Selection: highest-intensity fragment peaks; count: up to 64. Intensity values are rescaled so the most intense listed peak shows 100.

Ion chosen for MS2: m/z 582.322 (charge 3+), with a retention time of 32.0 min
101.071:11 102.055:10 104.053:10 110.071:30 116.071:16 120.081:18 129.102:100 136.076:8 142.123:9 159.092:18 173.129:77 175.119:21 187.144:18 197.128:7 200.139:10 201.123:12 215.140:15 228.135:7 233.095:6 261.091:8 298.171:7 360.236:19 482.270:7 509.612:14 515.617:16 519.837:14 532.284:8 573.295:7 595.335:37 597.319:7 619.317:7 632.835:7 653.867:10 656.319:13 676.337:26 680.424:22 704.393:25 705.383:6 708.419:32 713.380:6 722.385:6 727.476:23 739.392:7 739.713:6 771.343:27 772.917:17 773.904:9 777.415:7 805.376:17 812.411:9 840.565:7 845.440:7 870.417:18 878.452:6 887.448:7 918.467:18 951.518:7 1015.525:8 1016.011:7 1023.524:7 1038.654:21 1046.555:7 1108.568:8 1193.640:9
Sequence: SLHTLNIRLDFPYR - 90%
Bond coverage: 5 of 13 | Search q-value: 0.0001 | Protein: 3-dehydroquinate synthase (Amuc_0671, B2UPX3) | Position in protein: 2-15 | Organism: Akkermansia muciniphila | Observed mass: 1743.944 Da | Residues whose order the peaks leave open: S1-L2, H3-T4, N6-P12
Explained peaks:
immonium H 110.07
immonium F 120.08
immonium Y 136.08
a(2) 173.13
y(1) 175.12
b(2) 201.12
y(12)+++ 515.62
int RLDF 532.28
y(9)++ 597.32
y(10)++ 653.87
b(12)++ 704.39
y(12)++ 772.92
b(13)-NH3++ 777.42
y(9) 1193.64

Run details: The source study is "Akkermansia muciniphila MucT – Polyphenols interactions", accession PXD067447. The sample was obtained from Akkermansia muciniphila ATCC BAA-835. Experimental condition: strain: MucT (ATCC BAA-835); material: cells; medium: basal medium; treatment: vehicle control; time: 21 h. Enzyme used for proteolysis: trypsin. MS/MS on Orbitrap Exploris 480, fragmentation by HCD.